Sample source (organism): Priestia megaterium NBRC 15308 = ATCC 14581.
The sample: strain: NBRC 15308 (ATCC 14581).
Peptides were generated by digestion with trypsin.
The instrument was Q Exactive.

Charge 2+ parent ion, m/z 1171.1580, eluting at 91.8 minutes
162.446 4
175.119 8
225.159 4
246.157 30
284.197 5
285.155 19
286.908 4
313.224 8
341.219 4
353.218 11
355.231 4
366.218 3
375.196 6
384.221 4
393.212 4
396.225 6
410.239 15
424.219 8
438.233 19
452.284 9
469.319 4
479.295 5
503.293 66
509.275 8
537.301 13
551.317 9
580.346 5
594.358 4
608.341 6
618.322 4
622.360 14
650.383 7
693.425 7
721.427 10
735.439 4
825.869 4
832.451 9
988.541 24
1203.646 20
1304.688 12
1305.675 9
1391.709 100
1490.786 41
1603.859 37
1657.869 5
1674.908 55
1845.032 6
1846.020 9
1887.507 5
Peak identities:
ion	m/z
y13	1391.709
y4	503.293
y16	1674.908
y14	1490.786
y15	1603.859
y2	246.157
y9	988.541
y11	1203.646
internal LNG	285.155
b6-NH3	537.301
y12	1304.688
b8-NH3	721.427
y7	832.451
y18 isotope	1846.020
y1	175.119
b7-NH3	650.383
y18	1845.032
y3	375.196
y16-NH3	1657.869
internal LGI	284.197
b5-H2O	479.295
internal LGIA	355.231
b4	384.221
y5	618.322
internal GLGI	341.219
b4-H2O	366.218
Peptide call: VLNGLGIAIVSTSQGVLTDKEAR [80%] / VLNGLGIALVSTSQGVITDKEAR [15%]
Mass alone cannot separate the I and L versions.